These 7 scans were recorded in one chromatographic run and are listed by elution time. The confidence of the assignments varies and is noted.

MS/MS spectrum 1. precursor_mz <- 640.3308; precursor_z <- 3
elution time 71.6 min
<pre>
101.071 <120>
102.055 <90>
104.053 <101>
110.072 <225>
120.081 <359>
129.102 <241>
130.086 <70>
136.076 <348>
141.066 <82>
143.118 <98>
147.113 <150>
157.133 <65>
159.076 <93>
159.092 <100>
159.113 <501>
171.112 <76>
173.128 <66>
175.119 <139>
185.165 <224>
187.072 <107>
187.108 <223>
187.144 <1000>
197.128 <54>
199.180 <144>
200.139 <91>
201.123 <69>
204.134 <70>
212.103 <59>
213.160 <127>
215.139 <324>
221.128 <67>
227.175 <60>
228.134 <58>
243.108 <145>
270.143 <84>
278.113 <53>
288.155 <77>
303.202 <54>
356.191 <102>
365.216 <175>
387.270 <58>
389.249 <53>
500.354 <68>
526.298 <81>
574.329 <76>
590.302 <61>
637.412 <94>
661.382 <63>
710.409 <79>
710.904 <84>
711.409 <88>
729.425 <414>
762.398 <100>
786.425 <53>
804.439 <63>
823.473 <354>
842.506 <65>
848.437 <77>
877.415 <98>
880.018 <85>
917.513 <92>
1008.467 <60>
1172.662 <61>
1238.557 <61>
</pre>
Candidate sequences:
* VLNQLLTEMDGMNAK(gg)K (90%)
Modifications: a diglycine remnant of ubiquitin on K15
Matched intensity: 18%
Interpreted peaks:
<pre>
101.071 <120> "immonium Q"
102.055 <90> "immonium E"
104.053 <101> "immonium M"
110.072 <225> "?"
120.081 <359> "?"
129.102 <241> "y1-H2O"
130.086 <70> "y1-NH3"
136.076 <348> "?"
141.066 <82> "?"
143.118 <98> "?"
147.113 <150> "y1"
157.133 <65> "?"
159.076 <93> "?"
159.092 <100> "?"
159.113 <501> "?"
171.112 <76> "?"
173.128 <66> "?"
175.119 <139> "?"
185.165 <224> "a2"
187.072 <107> "?"
187.108 <223> "?"
187.144 <1000> "?"
197.128 <54> "?"
199.180 <144> "?"
200.139 <91> "?"
201.123 <69> "?"
204.134 <70> "?"
212.103 <59> "?"
213.160 <127> "b2"
215.139 <324> "?"
221.128 <67> "?"
227.175 <60> "?"
228.134 <58> "?"
243.108 <145> "?"
270.143 <84> "?"
278.113 <53> "?"
288.155 <77> "?"
303.202 <54> "?"
356.191 <102> "?"
365.216 <175> "?"
387.270 <58> "?"
389.249 <53> "y2"
500.354 <68> "?"
526.298 <81> "?"
574.329 <76> "y4"
590.302 <61> "?"
637.412 <94> "?"
661.382 <63> "?"
710.409 <79> "?"
710.904 <84> "?"
711.409 <88> "?"
729.425 <414> "?"
762.398 <100> "y6"
786.425 <53> "?"
804.439 <63> "?"
823.473 <354> "?"
842.506 <65> "?"
848.437 <77> "?"
877.415 <98> "y7"
880.018 <85> "?"
917.513 <92> "?"
1008.467 <60> "y8"
1172.662 <61> "?"
1238.557 <61> "y10"
</pre>

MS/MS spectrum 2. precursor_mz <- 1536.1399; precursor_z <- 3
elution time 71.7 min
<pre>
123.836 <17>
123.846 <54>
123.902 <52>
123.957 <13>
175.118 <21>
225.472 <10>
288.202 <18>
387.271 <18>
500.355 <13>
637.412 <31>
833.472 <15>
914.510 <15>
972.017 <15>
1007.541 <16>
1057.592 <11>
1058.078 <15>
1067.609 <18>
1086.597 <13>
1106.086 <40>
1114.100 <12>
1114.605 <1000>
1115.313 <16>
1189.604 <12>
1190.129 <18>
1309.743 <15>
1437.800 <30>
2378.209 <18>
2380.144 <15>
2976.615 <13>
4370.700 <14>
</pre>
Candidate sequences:
* EGIPPDQQWLIFAGKQLEDGRTLADYNIQK(gg)ESTLHLVLR (90%)
Modifications: a diglycine remnant of ubiquitin on K30
Matched intensity: 81%
Organism: Arabidopsis thaliana
Interpreted peaks:
<pre>
123.836 <17> "?"
123.846 <54> "?"
123.902 <52> "?"
123.957 <13> "?"
175.118 <21> "y1"
225.472 <10> "?"
288.202 <18> "y2"
387.271 <18> "y3"
500.355 <13> "y4"
637.412 <31> "y5"
833.472 <15> "?"
914.510 <15> "y14²⁺"
972.017 <15> "y15²⁺"
1007.541 <16> "y16²⁺"
1057.592 <11> "?"
1058.078 <15> "?"
1067.609 <18> "y9"
1086.597 <13> "?"
1106.086 <40> "y18-NH3²⁺"
1114.100 <12> "?"
1114.605 <1000> "y18²⁺"
1115.313 <16> "?"
1189.604 <12> "?"
1190.129 <18> "b21²⁺"
1309.743 <15> "y10"
1437.800 <30> "y11"
2378.209 <18> "?"
2380.144 <15> "?"
2976.615 <13> "?"
4370.700 <14> "?"
</pre>

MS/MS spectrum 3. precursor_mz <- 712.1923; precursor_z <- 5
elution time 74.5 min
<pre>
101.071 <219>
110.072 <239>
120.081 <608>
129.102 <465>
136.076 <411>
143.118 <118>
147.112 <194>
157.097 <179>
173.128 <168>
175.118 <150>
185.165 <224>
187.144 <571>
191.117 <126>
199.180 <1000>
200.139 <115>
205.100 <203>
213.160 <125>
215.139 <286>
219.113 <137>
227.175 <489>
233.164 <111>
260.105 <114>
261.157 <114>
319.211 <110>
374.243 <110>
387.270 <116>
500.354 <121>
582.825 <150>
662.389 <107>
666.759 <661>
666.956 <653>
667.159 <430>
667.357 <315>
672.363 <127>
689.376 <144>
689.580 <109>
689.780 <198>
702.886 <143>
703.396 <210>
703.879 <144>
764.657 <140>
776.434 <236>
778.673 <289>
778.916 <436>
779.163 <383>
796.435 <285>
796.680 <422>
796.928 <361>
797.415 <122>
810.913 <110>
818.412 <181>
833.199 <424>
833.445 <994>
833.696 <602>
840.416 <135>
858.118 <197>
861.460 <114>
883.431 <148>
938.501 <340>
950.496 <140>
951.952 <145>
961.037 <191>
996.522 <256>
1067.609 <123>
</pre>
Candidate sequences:
* LIFAGK(gg)QLEDGRTLADYDIQKESTLHLVLR (90%)
Modifications: a diglycine remnant of ubiquitin on K6
Matched intensity: 34%
Organism: Arabidopsis thaliana
Interpreted peaks:
<pre>
101.071 <219> "immonium Q"
110.072 <239> "immonium H"
120.081 <608> "immonium F"
129.102 <465> "?"
136.076 <411> "immonium Y"
143.118 <118> "?"
147.112 <194> "?"
157.097 <179> "?"
173.128 <168> "?"
175.118 <150> "y1"
185.165 <224> "?"
187.144 <571> "?"
191.117 <126> "?"
199.180 <1000> "a2"
200.139 <115> "?"
205.100 <203> "?"
213.160 <125> "?"
215.139 <286> "?"
219.113 <137> "?"
227.175 <489> "b2"
233.164 <111> "?"
260.105 <114> "?"
261.157 <114> "?"
319.211 <110> "y5²⁺"
374.243 <110> "b3"
387.270 <116> "y3"
500.354 <121> "y4"
582.825 <150> "?"
662.389 <107> "y11²⁺"
666.759 <661> "?"
666.956 <653> "y28⁵⁺"
667.159 <430> "y28⁵⁺ isotope"
667.357 <315> "y28⁵⁺ 2nd isotope"
672.363 <127> "?"
689.376 <144> "?"
689.580 <109> "?"
689.780 <198> "?"
702.886 <143> "?"
703.396 <210> "?"
703.879 <144> "?"
764.657 <140> "?"
776.434 <236> "?"
778.673 <289> "?"
778.916 <436> "?"
779.163 <383> "?"
796.435 <285> "?"
796.680 <422> "?"
796.928 <361> "?"
797.415 <122> "?"
810.913 <110> "?"
818.412 <181> "?"
833.199 <424> "?"
833.445 <994> "?"
833.696 <602> "?"
840.416 <135> "?"
858.118 <197> "y22³⁺"
861.460 <114> "?"
883.431 <148> "?"
938.501 <340> "y24³⁺"
950.496 <140> "?"
951.952 <145> "?"
961.037 <191> "?"
996.522 <256> "?"
1067.609 <123> "y9"
</pre>

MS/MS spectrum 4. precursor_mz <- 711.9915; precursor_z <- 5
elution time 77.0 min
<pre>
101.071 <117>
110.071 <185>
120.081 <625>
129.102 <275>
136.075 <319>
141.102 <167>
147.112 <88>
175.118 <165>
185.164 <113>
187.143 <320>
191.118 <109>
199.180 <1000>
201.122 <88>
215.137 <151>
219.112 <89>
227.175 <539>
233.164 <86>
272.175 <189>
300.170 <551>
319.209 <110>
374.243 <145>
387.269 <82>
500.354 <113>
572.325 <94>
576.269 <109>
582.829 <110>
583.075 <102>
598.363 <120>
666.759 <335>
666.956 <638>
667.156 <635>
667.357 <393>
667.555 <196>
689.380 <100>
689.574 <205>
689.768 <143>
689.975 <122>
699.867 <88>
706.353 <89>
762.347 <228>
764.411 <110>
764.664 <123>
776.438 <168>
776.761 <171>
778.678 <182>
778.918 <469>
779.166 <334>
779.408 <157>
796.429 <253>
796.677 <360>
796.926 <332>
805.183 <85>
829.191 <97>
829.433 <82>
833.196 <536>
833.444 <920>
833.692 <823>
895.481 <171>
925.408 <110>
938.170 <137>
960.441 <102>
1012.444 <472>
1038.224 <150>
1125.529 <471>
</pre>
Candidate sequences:
* LIFAGK(gg)QLEDGRTLADYNIQKESTLHLVLR (45%)
* LIFAGK(gg)QLEDGRTLADYNIQKESTLHLVIR (45%)
Leucine and isoleucine cannot be told apart here.
Interpreted peaks for the first candidate:
<pre>
101.071 <117> "immonium Q"
110.071 <185> "immonium H"
120.081 <625> "immonium F"
129.102 <275> "?"
136.075 <319> "immonium Y"
141.102 <167> "?"
147.112 <88> "?"
175.118 <165> "y1"
185.164 <113> "?"
187.143 <320> "?"
191.118 <109> "?"
199.180 <1000> "a2"
201.122 <88> "?"
215.137 <151> "?"
219.112 <89> "?"
227.175 <539> "b2"
233.164 <86> "?"
272.175 <189> "?"
300.170 <551> "?"
319.209 <110> "y5²⁺"
374.243 <145> "b3"
387.269 <82> "y3"
500.354 <113> "y4"
572.325 <94> "?"
576.269 <109> "?"
582.829 <110> "?"
583.075 <102> "?"
598.363 <120> "y10²⁺"
666.759 <335> "y28⁵⁺"
666.956 <638> "y28⁵⁺ isotope"
667.156 <635> "y28⁵⁺ 2nd isotope"
667.357 <393> "y28⁵⁺ 3rd isotope"
667.555 <196> "?"
689.380 <100> "?"
689.574 <205> "?"
689.768 <143> "?"
689.975 <122> "?"
699.867 <88> "?"
706.353 <89> "?"
762.347 <228> "?"
764.411 <110> "?"
764.664 <123> "?"
776.438 <168> "y20³⁺"
776.761 <171> "?"
778.678 <182> "?"
778.918 <469> "?"
779.166 <334> "?"
779.408 <157> "?"
796.429 <253> "?"
796.677 <360> "?"
796.926 <332> "?"
805.183 <85> "?"
829.191 <97> "?"
829.433 <82> "?"
833.196 <536> "?"
833.444 <920> "?"
833.692 <823> "?"
895.481 <171> "y23³⁺"
925.408 <110> "?"
938.170 <137> "y24³⁺"
960.441 <102> "?"
1012.444 <472> "?"
1038.224 <150> "?"
1125.529 <471> "?"
</pre>

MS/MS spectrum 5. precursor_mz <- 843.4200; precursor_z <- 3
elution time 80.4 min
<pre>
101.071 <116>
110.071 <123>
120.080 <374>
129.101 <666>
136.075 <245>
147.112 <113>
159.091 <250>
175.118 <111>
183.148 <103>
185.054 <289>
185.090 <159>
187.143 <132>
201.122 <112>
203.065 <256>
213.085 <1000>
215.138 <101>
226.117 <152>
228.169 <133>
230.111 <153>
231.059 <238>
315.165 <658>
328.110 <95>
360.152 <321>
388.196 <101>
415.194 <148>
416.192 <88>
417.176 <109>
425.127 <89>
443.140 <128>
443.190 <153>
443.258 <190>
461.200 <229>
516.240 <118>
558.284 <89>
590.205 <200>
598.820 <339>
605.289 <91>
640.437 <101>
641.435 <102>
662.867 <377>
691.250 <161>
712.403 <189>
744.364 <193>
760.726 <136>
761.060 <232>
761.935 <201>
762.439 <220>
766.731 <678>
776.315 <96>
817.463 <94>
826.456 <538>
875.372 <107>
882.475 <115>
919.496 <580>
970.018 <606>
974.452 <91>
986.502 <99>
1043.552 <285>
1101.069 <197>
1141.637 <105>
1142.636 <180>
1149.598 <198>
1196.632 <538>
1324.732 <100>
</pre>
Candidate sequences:
* DDPDFTWEVVKPLK(gg)WDKPQA (99%)
Modifications: a diglycine remnant of ubiquitin on K14
Matched intensity: 74%
Interpreted peaks:
<pre>
101.071 <116> "immonium Q"
110.071 <123> "?"
120.080 <374> "immonium F"
129.101 <666> "?"
136.075 <245> "?"
147.112 <113> "?"
159.091 <250> "immonium W"
175.118 <111> "?"
183.148 <103> "?"
185.054 <289> "?"
185.090 <159> "int DP-CO"
187.143 <132> "?"
201.122 <112> "?"
203.065 <256> "a2"
213.085 <1000> "int DP"
215.138 <101> "?"
226.117 <152> "int PQ"
228.169 <133> "int VK"
230.111 <153> "?"
231.059 <238> "b2"
315.165 <658> "y3"
328.110 <95> "b3"
360.152 <321> "int PDF"
388.196 <101> "?"
415.194 <148> "int WEV"
416.192 <88> "?"
417.176 <109> "int TWE"
425.127 <89> "b4-H2O"
443.140 <128> "b4"
443.190 <153> "?"
443.258 <190> "y4"
461.200 <229> "int PDFT"
516.240 <118> "int TWEV"
558.284 <89> "y5"
590.205 <200> "b5"
598.820 <339> "y9²⁺"
605.289 <91> "?"
640.437 <101> "?"
641.435 <102> "?"
662.867 <377> "y10²⁺"
691.250 <161> "b6"
712.403 <189> "y11²⁺"
744.364 <193> "y6"
760.726 <136> "?"
761.060 <232> "?"
761.935 <201> "y12²⁺"
762.439 <220> "y12²⁺ isotope"
766.731 <678> "y18³⁺"
776.315 <96> "int PDFTWE"
817.463 <94> "?"
826.456 <538> "y13²⁺"
875.372 <107> "?"
882.475 <115> "int PLK(gg)WDK"
919.496 <580> "y14²⁺"
970.018 <606> "y15²⁺"
974.452 <91> "?"
986.502 <99> "y7"
1043.552 <285> "y16²⁺"
1101.069 <197> "y17²⁺"
1141.637 <105> "?"
1142.636 <180> "?"
1149.598 <198> "y18²⁺"
1196.632 <538> "y9"
1324.732 <100> "y10"
</pre>

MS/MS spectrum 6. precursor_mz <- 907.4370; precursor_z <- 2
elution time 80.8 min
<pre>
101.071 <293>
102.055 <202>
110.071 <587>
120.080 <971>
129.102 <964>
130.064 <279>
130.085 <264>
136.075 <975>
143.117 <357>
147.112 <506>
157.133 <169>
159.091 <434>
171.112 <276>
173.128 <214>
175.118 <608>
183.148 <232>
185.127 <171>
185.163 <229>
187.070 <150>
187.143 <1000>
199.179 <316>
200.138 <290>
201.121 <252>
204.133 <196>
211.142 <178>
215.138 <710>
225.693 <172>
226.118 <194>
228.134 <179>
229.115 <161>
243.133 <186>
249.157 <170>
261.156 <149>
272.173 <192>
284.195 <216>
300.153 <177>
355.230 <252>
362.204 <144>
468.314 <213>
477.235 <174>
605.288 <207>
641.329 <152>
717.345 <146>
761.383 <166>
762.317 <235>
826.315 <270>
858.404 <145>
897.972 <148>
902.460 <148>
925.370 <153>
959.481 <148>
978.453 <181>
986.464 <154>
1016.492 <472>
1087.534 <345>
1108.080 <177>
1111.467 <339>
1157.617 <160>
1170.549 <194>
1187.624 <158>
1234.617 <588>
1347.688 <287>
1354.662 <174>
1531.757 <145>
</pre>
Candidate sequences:
* IIAEYIWVGGSGM(ox)DMR (15%)
* IIAEYIWVGGSGMDM(ox)R (10%)
Same sequence; the site is what is uncertain.
Interpreted peaks for the first candidate:
<pre>
101.071 <293> "?"
102.055 <202> "immonium E"
110.071 <587> "?"
120.080 <971> "?"
129.102 <964> "?"
130.064 <279> "?"
130.085 <264> "?"
136.075 <975> "immonium Y"
143.117 <357> "?"
147.112 <506> "?"
157.133 <169> "?"
159.091 <434> "immonium W"
171.112 <276> "?"
173.128 <214> "?"
175.118 <608> "y1"
183.148 <232> "?"
185.127 <171> "?"
185.163 <229> "?"
187.070 <150> "?"
187.143 <1000> "?"
199.179 <316> "a2"
200.138 <290> "?"
201.121 <252> "?"
204.133 <196> "?"
211.142 <178> "?"
215.138 <710> "?"
225.693 <172> "?"
226.118 <194> "?"
228.134 <179> "?"
229.115 <161> "?"
243.133 <186> "?"
249.157 <170> "?"
261.156 <149> "?"
272.173 <192> "?"
284.195 <216> "?"
300.153 <177> "?"
355.230 <252> "?"
362.204 <144> "?"
468.314 <213> "?"
477.235 <174> "?"
605.288 <207> "?"
641.329 <152> "?"
717.345 <146> "?"
761.383 <166> "?"
762.317 <235> "y8-CH4SO"
826.315 <270> "y8"
858.404 <145> "?"
897.972 <148> "?"
902.460 <148> "?"
925.370 <153> "y9"
959.481 <148> "?"
978.453 <181> "?"
986.464 <154> "?"
1016.492 <472> "?"
1087.534 <345> "?"
1108.080 <177> "?"
1111.467 <339> "y10"
1157.617 <160> "?"
1170.549 <194> "?"
1187.624 <158> "?"
1234.617 <588> "?"
1347.688 <287> "?"
1354.662 <174> "?"
1531.757 <145> "?"
</pre>

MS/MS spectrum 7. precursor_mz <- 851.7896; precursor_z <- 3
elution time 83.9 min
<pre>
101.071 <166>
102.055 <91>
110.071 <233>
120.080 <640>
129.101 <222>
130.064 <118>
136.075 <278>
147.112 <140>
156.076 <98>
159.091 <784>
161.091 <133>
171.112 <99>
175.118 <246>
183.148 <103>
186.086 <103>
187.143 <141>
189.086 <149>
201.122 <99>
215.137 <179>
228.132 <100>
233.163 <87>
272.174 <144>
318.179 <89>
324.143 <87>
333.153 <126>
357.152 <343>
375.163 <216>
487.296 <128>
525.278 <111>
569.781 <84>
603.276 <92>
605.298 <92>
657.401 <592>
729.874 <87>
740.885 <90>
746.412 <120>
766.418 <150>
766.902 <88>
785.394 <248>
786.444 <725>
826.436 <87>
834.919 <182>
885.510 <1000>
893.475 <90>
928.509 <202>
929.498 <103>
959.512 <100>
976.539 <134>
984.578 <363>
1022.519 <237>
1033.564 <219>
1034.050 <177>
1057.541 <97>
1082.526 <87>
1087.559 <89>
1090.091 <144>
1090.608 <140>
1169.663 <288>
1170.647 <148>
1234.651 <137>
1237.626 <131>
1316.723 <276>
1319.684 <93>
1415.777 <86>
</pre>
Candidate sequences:
* TSWLDGK(gg)HVVFGQVVEGLNVVR (99%)
Modifications: a diglycine remnant of ubiquitin on K7
Matched intensity: 65%
Organism: Arabidopsis thaliana
Interpreted peaks:
<pre>
101.071 <166> "immonium Q"
102.055 <91> "immonium E"
110.071 <233> "immonium H"
120.080 <640> "immonium F"
129.101 <222> "?"
130.064 <118> "?"
136.075 <278> "?"
147.112 <140> "?"
156.076 <98> "?"
159.091 <784> "immonium W"
161.091 <133> "a2"
171.112 <99> "int GL"
175.118 <246> "y1"
183.148 <103> "?"
186.086 <103> "int GQ"
187.143 <141> "?"
189.086 <149> "b2"
201.122 <99> "?"
215.137 <179> "?"
228.132 <100> "int QV"
233.163 <87> "?"
272.174 <144> "?"
318.179 <89> "?"
324.143 <87> "?"
333.153 <126> "int FGQ"
357.152 <343> "b3-H2O"
375.163 <216> "b3"
487.296 <128> "y4"
525.278 <111> "?"
569.781 <84> "b9²⁺"
603.276 <92> "b5"
605.298 <92> "?"
657.401 <592> "y6"
729.874 <87> "?"
740.885 <90> "?"
746.412 <120> "?"
766.418 <150> "?"
766.902 <88> "?"
785.394 <248> "b13²⁺"
786.444 <725> "y7"
826.436 <87> "?"
834.919 <182> "b14²⁺"
885.510 <1000> "y8"
893.475 <90> "?"
928.509 <202> "?"
929.498 <103> "?"
959.512 <100> "?"
976.539 <134> "?"
984.578 <363> "y9"
1022.519 <237> "?"
1033.564 <219> "y18²⁺"
1034.050 <177> "?"
1057.541 <97> "?"
1082.526 <87> "b19-NH3²⁺"
1087.559 <89> "?"
1090.091 <144> "y19²⁺"
1090.608 <140> "?"
1169.663 <288> "y11"
1170.647 <148> "?"
1234.651 <137> "?"
1237.626 <131> "b10"
1316.723 <276> "y12"
1319.684 <93> "?"
1415.777 <86> "y13"
</pre>

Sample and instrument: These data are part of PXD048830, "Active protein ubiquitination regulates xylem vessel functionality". The sample was obtained from Arabidopsis thaliana. Protein cleavage by trypsin. Note that the data were acquired on Q Exactive Plus with HCD fragmentation.